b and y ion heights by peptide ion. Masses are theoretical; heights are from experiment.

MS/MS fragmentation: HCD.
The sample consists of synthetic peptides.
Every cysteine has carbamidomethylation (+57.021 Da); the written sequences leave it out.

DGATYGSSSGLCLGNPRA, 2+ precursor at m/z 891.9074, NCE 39
173.056;94.0 b2
244.093;94.0 b3
246.156;9.3 y2
343.209;100.0 y3
345.140;33.6 b4
457.252;23.0 y4
514.273;60.1 y5
627.357;40.1 y6
787.388;58.3 y7
900.472;15.7 y8
957.493;40.6 y9
1044.526;43.6 y10
1131.557;54.4 y11
1218.590;28.3 y12
1275.611;71.6 y13
1438.674;15.0 y14

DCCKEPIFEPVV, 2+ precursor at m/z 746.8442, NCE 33
217.155;32.3 y2
276.065;14.2 b2
314.207;100.0 y3
395.647;11.0 b6²⁺
436.096;19.8 b3
525.723;11.0 b8²⁺
564.190;7.3 b4
590.244;8.9 b9²⁺
693.233;63.3 b5
790.286;10.8 b6
903.370;36.8 b7
1050.438;30.2 b8
1179.481;43.9 b9

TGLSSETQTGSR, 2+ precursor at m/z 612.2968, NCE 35
159.076;24.2 b2
175.119;11.5 y1
262.151;3.7 y2
272.160;18.6 b3
319.172;7.7 y3
359.193;9.0 b4
420.220;16.3 y4
533.262;4.4 y10²⁺
548.279;16.1 y5
649.326;38.3 y6
778.369;25.9 y7
865.401;57.2 y8
952.433;100.0 y9
1065.517;6.1 y10

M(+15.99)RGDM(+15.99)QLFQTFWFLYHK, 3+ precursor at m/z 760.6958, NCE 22
147.113;34.6 y1
284.172;38.9 y2
376.147;25.4 b6²⁺
432.689;31.4 b7²⁺
447.235;76.6 y3
447.237;76.6 y6²⁺
560.319;23.0 y4
570.252;63.5 b9²⁺
620.776;100.0 b10²⁺
635.324;30.7 y9²⁺
707.388;82.2 y5
708.859;86.9 y10²⁺
787.350;36.1 b12²⁺
860.884;34.8 b13²⁺
864.370;42.3 b7
893.467;83.0 y6
917.426;38.5 b14²⁺
998.958;28.7 b15²⁺
1040.535;78.4 y7
1141.583;87.7 y8
1269.641;44.6 y9